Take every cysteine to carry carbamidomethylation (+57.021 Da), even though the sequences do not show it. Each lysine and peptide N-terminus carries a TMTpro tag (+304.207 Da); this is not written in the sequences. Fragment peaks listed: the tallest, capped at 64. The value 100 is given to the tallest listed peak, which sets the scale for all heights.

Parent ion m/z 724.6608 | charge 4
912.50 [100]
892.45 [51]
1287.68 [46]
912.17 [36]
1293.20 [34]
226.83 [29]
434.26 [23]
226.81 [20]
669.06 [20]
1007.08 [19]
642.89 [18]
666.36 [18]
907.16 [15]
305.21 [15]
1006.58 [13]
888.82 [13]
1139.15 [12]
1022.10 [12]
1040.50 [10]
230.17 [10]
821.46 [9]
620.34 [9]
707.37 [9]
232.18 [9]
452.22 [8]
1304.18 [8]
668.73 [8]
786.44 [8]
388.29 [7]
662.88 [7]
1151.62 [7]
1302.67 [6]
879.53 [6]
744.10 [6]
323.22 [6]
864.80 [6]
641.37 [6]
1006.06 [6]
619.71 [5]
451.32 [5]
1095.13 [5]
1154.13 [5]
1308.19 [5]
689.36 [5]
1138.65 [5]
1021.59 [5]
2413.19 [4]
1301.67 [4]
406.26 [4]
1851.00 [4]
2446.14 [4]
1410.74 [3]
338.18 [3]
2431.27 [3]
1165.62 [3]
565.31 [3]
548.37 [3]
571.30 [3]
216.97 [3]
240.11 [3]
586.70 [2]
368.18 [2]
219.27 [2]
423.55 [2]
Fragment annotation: 338.18 y2 +YR, 452.22 y3 +N, 565.31 y4 +I, 666.36 y5 +T, 892.45 y7 +PE, 662.88 y8²⁺ +K, 1021.59 y12²⁺, 1095.13 y13²⁺ +F, 1138.65 y14²⁺ +S, 821.46 y15³⁺ +W, 434.26 b1 +E, 620.34 b2 +W, 707.37 b3 +S, 1040.50 b6 +FGE, 786.44 b8²⁺ +VK, 668.73 b9³⁺ +K, 744.10 b11³⁺ +PE, 689.36 b3-H2O, 406.26 a1, 305.21 cleaved tag, 1139.15 y14²⁺ isotope
Matches:
1) EWSFGEVKKPETINYR	99%
Chemical formula: C115[13C]21H210N26[15N]6O36
Calculated monoisotopic mass: 2894.6112 Da
Precursor error: +1.0 ppm
Bond coverage: 11 of 15
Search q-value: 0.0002
Protein match: DNA-directed RNA polymerase subunit beta' (rpoC, Q6MJ10)
Location: 32-47
Organism: Bdellovibrio bacteriovorus
Observed mass: 2894.614 Da

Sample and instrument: The biological source of the sample is Bdellovibrio bacteriovorus HD100. Experimental condition: strain: HD100 and K-12 MG1655; material: cell pellet; genotype: wild type; medium: Ca/HEPES buffer. The sample was digested using trypsin. The mass spectrometer used for acquisition was Orbitrap Fusion Lumos.